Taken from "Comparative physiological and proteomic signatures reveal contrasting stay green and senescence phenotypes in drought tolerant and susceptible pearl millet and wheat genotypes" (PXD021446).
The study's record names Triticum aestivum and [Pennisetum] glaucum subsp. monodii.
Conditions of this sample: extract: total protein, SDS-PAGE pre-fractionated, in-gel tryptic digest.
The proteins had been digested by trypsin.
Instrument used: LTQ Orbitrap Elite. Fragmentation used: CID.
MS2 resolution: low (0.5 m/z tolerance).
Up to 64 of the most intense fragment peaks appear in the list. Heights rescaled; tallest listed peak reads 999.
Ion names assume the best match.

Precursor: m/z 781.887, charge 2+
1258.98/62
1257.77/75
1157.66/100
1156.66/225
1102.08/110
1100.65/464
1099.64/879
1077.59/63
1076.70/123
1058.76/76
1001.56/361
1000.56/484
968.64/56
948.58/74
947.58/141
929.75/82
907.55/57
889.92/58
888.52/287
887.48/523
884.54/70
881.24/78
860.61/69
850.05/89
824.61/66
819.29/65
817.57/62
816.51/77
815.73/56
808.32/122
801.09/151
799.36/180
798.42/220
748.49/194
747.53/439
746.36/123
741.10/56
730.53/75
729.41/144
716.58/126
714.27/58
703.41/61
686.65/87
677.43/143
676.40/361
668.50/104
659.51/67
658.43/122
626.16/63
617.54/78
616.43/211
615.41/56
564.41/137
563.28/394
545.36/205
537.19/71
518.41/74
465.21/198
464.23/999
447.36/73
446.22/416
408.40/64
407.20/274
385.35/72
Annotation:
407.20  y3 +TMR
464.23  y4 +G
563.28  y5 +V
676.40  y6 +L
747.53  y7 +A
860.61  y8 +L
947.58  y9 +S
1076.70  y10 +E
668.50  y12^2 +MQ
616.43  b5
703.41  b6 +S
816.51  b7 +L
887.48  b8 +A
1000.56  b9 +L
1099.64  b10 +V
1156.66  b11 +G
1257.77  b12 +T
545.36  y5-18
658.43  y6-18
729.41  y7-18
1058.76  y10-18
716.58  y13-18^2
798.42  b7-18
408.40  y3+i
465.21  y4+i
564.41  y5+i
617.54  b5+i
677.43  y6+i
748.49  y7+i
888.52  b8+i
948.58  y9+i
1001.56  b9+i
1077.59  y10+i
1100.65  b10+i
1157.66  b11+i
Peptide call: (+42.01)-ANMQESLALVGTMR
Reliability: very strong, 99%
Elemental formula: C64H111N19O22S2
Calculated monoisotopic mass: 1561.7592 Da
Bonds covered: 10 of 13
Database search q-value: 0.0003
Observed mass: 1561.759 Da